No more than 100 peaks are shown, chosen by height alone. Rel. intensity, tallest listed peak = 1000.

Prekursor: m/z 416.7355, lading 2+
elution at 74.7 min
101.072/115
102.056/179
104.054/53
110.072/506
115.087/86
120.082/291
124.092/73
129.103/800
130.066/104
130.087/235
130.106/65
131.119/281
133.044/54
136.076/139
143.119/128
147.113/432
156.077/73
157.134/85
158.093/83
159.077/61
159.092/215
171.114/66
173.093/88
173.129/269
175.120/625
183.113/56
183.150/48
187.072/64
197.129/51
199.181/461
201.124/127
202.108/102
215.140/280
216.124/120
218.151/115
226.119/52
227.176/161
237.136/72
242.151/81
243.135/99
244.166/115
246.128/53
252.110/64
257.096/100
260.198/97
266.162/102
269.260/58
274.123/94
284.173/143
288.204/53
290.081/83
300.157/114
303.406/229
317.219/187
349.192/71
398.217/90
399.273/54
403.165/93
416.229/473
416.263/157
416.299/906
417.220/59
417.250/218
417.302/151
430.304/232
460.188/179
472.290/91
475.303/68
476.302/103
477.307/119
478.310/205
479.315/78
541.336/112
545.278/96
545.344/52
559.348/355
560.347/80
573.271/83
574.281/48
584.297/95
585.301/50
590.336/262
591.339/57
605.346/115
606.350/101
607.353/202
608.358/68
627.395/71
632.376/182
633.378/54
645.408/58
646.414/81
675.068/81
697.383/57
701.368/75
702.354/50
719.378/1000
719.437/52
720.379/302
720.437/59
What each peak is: imm E = 102.056 | y1-H2O = 129.103 | y1-NH3 = 130.087 | y1-H2O iso1 = 130.106 | imm C(cam) = 133.044 | y1 = 147.113 | a2 = 246.128 | y2 = 260.198 | b2 = 274.123 | ELG internal = 300.157 | y3 = 317.219 | b3 = 403.165 | y4 = 430.304 | C[Carbamidomethyl]ELG internal = 460.188 | y5-H2O = 541.336 | a5 = 545.278 | y5 = 559.348 | y5 iso1 = 560.347 | b5 = 573.271 | y6-H2O = 701.368 | y6-NH3 = 702.354 | y6 = 719.378 | y6 iso1 = 720.379
Possible identities:
1. LC[Carbamidomethyl]ELGIK | confident, 99%
Formula: C36H65N9O11S; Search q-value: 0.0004; Neutral mass: 831.456 Da; Order not shown by the fragments: none

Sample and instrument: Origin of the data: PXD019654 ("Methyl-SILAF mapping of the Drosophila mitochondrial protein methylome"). The sample originates from Drosophila melanogaster. Enzymatic digestion was performed using trypsin. Which fragmentation method? HCD.